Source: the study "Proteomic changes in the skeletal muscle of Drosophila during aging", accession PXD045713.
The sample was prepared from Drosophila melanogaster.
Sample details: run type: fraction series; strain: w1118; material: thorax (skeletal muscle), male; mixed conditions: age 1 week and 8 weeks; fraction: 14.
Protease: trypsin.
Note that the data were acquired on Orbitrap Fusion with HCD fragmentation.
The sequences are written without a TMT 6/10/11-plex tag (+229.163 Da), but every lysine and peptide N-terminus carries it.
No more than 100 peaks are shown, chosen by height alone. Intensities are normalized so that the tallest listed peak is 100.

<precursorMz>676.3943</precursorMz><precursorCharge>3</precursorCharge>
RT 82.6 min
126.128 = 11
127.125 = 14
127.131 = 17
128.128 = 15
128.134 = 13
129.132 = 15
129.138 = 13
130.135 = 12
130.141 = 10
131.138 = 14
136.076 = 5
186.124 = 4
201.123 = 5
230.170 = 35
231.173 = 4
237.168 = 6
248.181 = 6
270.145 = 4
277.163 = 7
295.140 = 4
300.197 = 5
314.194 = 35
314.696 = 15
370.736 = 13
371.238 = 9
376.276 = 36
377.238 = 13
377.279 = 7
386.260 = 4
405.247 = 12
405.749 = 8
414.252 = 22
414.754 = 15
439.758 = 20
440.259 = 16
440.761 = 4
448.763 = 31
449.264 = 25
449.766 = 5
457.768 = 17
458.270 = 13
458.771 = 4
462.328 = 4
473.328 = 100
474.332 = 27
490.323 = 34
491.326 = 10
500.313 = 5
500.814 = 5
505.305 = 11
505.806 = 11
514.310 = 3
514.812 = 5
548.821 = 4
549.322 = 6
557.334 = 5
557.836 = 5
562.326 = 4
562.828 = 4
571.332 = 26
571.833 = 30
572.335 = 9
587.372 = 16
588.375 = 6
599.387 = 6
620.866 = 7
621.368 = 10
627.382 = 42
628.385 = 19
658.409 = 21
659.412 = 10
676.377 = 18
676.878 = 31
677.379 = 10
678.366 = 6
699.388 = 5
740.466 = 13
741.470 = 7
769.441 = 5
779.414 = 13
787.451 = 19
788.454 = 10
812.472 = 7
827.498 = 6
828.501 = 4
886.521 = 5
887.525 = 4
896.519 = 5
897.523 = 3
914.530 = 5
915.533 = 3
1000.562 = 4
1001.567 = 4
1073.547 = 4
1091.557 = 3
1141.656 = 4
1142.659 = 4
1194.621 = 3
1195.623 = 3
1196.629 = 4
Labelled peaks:
- reporter ion, 126.13
- reporter ion, 127.13
- reporter ion, 127.13
- reporter ion, 128.13
- reporter ion, 128.13
- reporter ion, 129.13
- reporter ion, 129.14
- reporter ion, 130.14
- reporter ion, 130.14
- reporter ion, 131.14
- internal-LS, 201.12
- whole tag, 230.17
- whole tag+i, 231.17
- y2^2, 237.17
- b3^2, 314.19
- b3^2+i, 314.70
- b4^2, 370.74
- b4^2+i, 371.24
- y1, 376.28
- b1, 377.24
- y1+i, 377.28
- b5-H2O^2, 405.25
- b5-H2O^2+i, 405.75
- b5^2, 414.25
- b5^2+i, 414.75
- b6-H2O^2, 448.76
- b6-H2O^2+i, 449.26
- b6-H2O^2+2i, 449.77
- b6^2, 457.77
- b6^2+i, 458.27
- b6^2+2i, 458.77
- a2, 462.33
- y2, 473.33
- y2+i, 474.33
- b2, 490.32
- b2+i, 491.33
- b7-H2O^2, 505.31
- b7-H2O^2+i, 505.81
- b7^2, 514.31
- b8-H2O^2, 562.33
- b8-H2O^2+i, 562.83
- b8^2, 571.33
- b8^2+i, 571.83
- b8^2+2i, 572.34
- y3, 587.37
- y3+i, 588.38
- a3, 599.39
- b9^2, 620.87
- b9^2+i, 621.37
- b3, 627.38
- b3+i, 628.39
- y4, 658.41
- y4+i, 659.41
- b4, 740.47
- b4+i, 741.47
- y5, 787.45
- y5+i, 788.45
- b5, 827.50
- b5+i, 828.50
- y6, 886.52
- y6+i, 887.53
- b6-H2O, 896.52
- b6-H2O+i, 897.52
- b6, 914.53
- b6+i, 915.53
- y7, 1000.56
- y7+i, 1001.57
- b8, 1141.66
- b8+i, 1142.66
Possible identities: {"FIHLSSLNVEANPK": "confident, 99%"}
Formula: C87[13C]8H153N21[15N]2O25
Theoretical neutral mass: 2026.1617 Da
Precursor mass error: -0.3 ppm
Backbone bonds with an ion: 13 of 13
Protein: NADH dehydrogenase [ubiquinone] 1 alpha subcomplex subunit 9, mitochondrial (CG6020-RA, A0A024E3A5)
Protein positions: 174-187
Species: Drosophila melanogaster
Measured neutral mass: 2026.161 Da
Order not fixed by the main ion series: none